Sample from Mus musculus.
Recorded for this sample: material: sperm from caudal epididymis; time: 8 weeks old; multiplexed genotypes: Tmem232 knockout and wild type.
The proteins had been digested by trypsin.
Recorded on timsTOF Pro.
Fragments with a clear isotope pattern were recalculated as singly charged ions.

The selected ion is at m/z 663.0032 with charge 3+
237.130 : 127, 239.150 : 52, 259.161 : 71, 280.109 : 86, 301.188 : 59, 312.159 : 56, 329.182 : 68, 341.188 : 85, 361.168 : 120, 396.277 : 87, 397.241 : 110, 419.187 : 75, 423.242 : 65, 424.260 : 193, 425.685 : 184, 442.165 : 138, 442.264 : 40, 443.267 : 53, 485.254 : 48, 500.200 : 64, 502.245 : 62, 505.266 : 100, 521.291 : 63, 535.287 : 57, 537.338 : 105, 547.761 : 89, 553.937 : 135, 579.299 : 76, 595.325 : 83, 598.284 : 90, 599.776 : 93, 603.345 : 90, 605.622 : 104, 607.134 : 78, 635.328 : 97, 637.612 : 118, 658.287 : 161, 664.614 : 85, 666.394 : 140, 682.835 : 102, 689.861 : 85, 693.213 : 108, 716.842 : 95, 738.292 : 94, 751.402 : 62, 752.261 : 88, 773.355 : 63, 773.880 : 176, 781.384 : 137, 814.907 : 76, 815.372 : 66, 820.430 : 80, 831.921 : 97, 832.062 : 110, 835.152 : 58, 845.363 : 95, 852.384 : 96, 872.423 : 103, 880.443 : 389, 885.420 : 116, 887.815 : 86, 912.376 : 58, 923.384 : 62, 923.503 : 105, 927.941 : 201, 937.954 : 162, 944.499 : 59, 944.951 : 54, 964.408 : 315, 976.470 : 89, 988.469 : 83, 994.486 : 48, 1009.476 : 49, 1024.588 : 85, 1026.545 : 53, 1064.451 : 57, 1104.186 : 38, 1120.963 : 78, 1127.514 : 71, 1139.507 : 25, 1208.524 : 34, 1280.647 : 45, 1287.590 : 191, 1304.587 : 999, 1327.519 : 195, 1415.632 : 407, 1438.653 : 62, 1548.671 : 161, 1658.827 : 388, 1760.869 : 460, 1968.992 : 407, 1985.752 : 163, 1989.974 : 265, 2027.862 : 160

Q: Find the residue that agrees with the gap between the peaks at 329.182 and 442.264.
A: gap=113.082; residue=leucine or isoleucine (L/I); residue mass=113.084

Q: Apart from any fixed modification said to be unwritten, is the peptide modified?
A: Yes (carbamidomethylation on C12).

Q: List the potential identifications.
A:
#1 INTLLQPDKNIC(+57.02)SAEDR - 99%

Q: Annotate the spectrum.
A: a3+ 301.188, b3-NH3+ 312.159, b3+ 329.182, y3+ 419.187, b4-H2O+ 424.260, y7++ 425.685, b4+ 442.264, b5-H2O+ 537.338, b6-NH3+ 666.394, y12++ 716.842, y13++ 773.355, y15++ 880.443, y8+ 964.408, y11+ 1304.587, y12-NH3+ 1415.632, y14+ 1658.827

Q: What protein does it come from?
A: Myosin-IIIb (Myo3b, Q1EG27), residues 687 to 703.

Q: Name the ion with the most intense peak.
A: At m/z 1304.587: y11+, corresponding to the last 11 residues (PDKNICSAEDR), charge 1+.

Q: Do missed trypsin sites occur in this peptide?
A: Missed sites: 1, after K9.

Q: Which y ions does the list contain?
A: y3, y7, y8, y11, y12, y13, y14 and y15.